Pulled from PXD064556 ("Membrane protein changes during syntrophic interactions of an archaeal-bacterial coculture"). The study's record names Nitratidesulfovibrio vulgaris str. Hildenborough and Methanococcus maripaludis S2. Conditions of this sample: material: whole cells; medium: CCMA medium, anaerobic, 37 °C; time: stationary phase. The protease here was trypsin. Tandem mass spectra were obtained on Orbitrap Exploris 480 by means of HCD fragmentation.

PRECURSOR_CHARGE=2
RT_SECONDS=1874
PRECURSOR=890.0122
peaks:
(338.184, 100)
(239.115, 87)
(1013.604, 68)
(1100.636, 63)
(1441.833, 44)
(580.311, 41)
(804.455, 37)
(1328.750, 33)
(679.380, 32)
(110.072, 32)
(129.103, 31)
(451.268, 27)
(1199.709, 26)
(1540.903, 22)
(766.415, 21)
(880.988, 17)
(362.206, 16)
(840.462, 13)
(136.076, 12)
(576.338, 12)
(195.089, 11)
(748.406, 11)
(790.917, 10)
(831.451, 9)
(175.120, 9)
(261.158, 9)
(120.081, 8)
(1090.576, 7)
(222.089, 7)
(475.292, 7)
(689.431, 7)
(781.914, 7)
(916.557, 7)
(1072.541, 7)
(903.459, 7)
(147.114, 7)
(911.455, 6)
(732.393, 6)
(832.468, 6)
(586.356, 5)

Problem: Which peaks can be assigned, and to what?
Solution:
147.114,y1
261.158,y3
362.206,y4
475.292,y5
576.338,y6
916.557,y10
1013.604,y11
1100.636,y12
1199.709,y13
1328.750,y14
1441.833,y15
1540.903,y16
239.115,b2
338.184,b3
451.268,b4
580.311,b5
679.380,b6
766.415,b7
129.103,y1-18
748.406,b7-18
110.072,H immonium

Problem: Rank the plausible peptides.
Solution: {"THVIEVSPGGLLTITGGK": 0.99}